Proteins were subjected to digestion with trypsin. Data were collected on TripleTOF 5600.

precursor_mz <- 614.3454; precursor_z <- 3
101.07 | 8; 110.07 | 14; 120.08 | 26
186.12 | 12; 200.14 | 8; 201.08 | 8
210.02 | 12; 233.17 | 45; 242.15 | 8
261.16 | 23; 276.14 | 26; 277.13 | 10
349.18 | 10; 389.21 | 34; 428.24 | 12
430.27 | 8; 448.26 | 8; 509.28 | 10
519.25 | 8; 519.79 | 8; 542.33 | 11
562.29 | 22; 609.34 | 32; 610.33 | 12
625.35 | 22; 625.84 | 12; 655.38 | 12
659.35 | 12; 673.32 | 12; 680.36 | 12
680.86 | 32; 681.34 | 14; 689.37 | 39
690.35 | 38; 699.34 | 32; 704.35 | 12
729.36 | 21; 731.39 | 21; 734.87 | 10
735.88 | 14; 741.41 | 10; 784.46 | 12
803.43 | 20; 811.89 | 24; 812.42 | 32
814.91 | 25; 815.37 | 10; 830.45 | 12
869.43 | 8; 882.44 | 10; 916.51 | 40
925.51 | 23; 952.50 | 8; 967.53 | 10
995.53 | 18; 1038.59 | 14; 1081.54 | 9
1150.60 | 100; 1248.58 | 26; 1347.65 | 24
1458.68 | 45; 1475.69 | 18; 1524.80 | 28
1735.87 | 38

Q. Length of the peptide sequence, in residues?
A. The peptide is 16 residues long.

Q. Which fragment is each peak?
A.
101.07  imm. Q
120.08  b2-NH3++
349.18  y3+
448.26  y4+
519.79  b9++
562.29  y5+
655.38  y12-H2O++
673.32  y6-NH3+
681.34  b6-H2O+
690.35  y6+
699.34  b6+
803.43  y7+
812.42  b7+
916.51  y8+
925.51  b8+
1038.59  b9+

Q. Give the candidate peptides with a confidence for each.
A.
- VREEGQLILLQNVSSR: 0.99

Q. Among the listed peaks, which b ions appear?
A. b6, b7, b8 and b9.